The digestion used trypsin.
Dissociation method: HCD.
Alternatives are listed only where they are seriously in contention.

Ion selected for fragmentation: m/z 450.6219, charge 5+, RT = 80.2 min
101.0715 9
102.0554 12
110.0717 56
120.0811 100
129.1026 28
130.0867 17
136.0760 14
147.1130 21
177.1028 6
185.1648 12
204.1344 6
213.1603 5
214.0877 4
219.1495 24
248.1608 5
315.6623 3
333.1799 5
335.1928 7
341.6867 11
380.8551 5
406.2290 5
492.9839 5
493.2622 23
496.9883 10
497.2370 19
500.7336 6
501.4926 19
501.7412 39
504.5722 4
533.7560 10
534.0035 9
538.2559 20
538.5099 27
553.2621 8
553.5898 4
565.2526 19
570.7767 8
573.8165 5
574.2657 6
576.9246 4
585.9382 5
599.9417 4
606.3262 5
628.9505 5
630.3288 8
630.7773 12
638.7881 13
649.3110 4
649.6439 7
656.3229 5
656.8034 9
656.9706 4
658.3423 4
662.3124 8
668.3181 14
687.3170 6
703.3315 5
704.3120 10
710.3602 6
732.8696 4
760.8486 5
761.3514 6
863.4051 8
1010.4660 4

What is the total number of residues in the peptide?
Peptide length = 20 residues.

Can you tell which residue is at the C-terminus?
Lysine, written K.

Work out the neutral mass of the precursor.
(m/z − 1.00728) × 5 = 2248.073 Da.

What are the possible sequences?
VFGYRSVQGDHEMIHSASTK, probability 99%

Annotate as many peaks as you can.
- 147.1130: y1+ +K
- 248.1608: y2+ +T
- 335.1928: y3+ +S
- 406.2290: y4+ +A
- 493.2622: y5+ +S
- 315.6623: y6++ +H
- 570.7767: y10++
- 380.8551: y10+++
- 656.8034: y12++ +GD
- 649.3110: y17+++
- 668.3181: y18+++ +G
- 710.3602: b6+
- 129.1026: y1-H2O+
- 130.0867: y1-NH3+
- 219.1495: a2+
- 101.0715: imm(Q)
- 102.0554: imm(E)
- 110.0717: imm(H)
- 120.0811: imm(F)
- 136.0760: imm(Y)
- 649.6439: y17+++ isotope

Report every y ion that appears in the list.
y1, y2, y3, y4, y5, y6, y10, y12, y17 and y18.